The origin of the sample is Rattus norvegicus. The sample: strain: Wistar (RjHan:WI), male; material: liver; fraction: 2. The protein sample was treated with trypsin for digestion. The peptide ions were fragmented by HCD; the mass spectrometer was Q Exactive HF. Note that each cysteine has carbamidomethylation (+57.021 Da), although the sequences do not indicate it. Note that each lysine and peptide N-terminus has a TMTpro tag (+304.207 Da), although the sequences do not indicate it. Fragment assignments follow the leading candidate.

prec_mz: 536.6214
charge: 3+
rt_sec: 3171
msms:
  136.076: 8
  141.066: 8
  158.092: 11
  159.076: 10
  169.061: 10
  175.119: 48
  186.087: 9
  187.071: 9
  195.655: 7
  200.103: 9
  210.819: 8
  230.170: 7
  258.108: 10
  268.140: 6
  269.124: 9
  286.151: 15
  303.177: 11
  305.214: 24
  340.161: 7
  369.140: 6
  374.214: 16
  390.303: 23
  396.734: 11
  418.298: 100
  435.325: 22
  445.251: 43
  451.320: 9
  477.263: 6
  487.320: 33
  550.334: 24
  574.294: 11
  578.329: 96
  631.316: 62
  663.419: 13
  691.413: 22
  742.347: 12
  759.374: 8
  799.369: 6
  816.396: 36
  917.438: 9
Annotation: internal TG-H2O = 141.066, y1-NH3 = 158.092, internal TG = 159.076, internal GE-H2O = 169.061, y1 = 175.119, internal GQ = 186.087, internal GE = 187.071, internal AQ = 200.103, internal GEA = 258.108, y2-NH3 = 286.151, y2 = 303.177, intact tag = 305.214, y3 = 374.214, a1 = 390.303, b1 = 418.298, y4 = 445.251, a2 = 550.334, y5 = 574.294, b2 = 578.329, y6 = 631.316, a3 = 663.419, b3 = 691.413, y7-NH3 = 742.347, y7 = 759.374, y8-NH3 = 799.369, y8 = 816.396, y9 = 917.438
Likeliest peptide: LCLTGQGEAAQR - secure
Modifications: only the fixed ones; Chemical formula: C60[13C]7H115N19[15N]2O22S; Precursor error: +0.1 ppm; Intensity explained: 82%; Cleavages seen: 11 of 11; Protein match: 4-hydroxy-2-oxoglutarate aldolase, mitochondrial (Hoga1, A6JHA2); Protein positions: 250-261; Organism: Rattus norvegicus; Neutral mass: 1606.842 Da